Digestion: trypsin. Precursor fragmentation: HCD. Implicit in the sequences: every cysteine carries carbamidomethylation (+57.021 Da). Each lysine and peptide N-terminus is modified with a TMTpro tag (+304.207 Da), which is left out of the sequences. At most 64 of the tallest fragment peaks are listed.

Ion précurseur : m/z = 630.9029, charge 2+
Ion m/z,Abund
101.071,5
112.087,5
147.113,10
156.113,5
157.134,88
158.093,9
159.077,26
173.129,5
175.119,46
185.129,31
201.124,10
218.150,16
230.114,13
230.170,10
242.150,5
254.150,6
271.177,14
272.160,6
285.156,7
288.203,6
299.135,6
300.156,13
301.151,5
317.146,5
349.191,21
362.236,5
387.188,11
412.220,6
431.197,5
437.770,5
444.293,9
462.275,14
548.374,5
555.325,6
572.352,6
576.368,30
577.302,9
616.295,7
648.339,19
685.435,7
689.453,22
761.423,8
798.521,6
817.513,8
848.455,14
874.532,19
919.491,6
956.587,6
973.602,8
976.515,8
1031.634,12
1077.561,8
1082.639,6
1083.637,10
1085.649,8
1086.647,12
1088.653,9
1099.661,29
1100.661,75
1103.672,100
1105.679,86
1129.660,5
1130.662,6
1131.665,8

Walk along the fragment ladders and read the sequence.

Charge 2+ and m/z 630.9029 put the neutral mass of the precursor at 1259.791 Da.

Starting from water plus a proton (19.018), the y series reads from the C-terminus:
y1 175.119: +156.101 = R
y2 288.203: +113.084 = L/I
y? 444.293: +156.090 = a gap consistent with R, or G + V
y? 572.352: +128.059 = Q
y? 685.435: +113.083 = L/I
y? 798.521: +113.086 = L/I
Between the last y ion and the whole peptide (MH+): 462.28 = a gap consistent with A + S, or G + T, after taking off the terminal +304.21

Starting from a proton (1.007), the b series reads from the N-terminus:
b1 362.236: +361.229 = G with the terminal +304.21
b3 576.368: +214.132 = a gap consistent with L/I + T
b4 689.453: +113.085 = L/I
b5 817.513: +128.060 = Q
b6 874.532: +57.019 = G
b7 973.602: +99.070 = V
The whole peptide (MH+ - H2O) lies 269.19 above the last b ion, matching a gap consistent with L/I + R

b 362.236 plus y 798.521 differs from the neutral mass plus two protons by 101.05 = T

The assignment is GTLIQGVLR, and calculation gives its mass as 1259.789 Da. The mass differences alone cannot distinguish L from I.

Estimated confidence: 99%
Labelled peaks: y1 (175.119) | y2 (288.203) | y4 (444.293) | y5 (572.352) | y6 (685.435) | y7 (798.521) | b1 (362.236) | b3 (576.368) | b4 (689.453) | b5 (817.513) | b6 (874.532) | b7 (973.602) | y1-NH3 (158.093) | y2-NH3 (271.177) | y5-NH3 (555.325) | a3 (548.374) | int. QGV (285.156) | Imm-Q (101.071) | Imm-R-NH3 (112.087)